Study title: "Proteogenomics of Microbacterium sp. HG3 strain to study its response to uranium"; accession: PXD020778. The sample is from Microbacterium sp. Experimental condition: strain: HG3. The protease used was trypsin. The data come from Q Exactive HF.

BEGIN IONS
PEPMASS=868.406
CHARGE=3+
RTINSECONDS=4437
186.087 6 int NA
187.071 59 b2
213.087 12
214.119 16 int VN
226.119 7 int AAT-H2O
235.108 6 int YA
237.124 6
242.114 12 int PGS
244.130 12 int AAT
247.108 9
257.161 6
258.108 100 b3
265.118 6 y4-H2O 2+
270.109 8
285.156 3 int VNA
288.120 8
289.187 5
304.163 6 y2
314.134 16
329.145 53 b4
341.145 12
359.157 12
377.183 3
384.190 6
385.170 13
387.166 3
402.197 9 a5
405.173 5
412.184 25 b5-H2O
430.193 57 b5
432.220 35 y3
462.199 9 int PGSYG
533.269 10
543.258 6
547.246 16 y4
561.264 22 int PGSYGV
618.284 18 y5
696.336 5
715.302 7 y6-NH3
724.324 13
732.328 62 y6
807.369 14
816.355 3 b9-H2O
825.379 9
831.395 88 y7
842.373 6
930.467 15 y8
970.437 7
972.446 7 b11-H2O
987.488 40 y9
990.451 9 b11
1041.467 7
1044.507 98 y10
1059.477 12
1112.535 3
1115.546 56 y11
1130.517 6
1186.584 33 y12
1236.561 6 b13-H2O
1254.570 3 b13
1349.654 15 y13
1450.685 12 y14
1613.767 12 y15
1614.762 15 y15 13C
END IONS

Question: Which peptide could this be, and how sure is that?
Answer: DAAATPGSYGVYTYAAGGVVNADQER (99%)

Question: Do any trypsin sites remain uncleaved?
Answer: Count: 0.

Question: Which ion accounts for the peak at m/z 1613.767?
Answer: The ion y15 accounts for m/z 1613.767: the last 15 residues (YTYAAGGVVNADQER), charge 1+.

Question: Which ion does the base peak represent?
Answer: The signal at m/z 258.108 is annotated b3: the first 3 residues (DAA), charge 1+.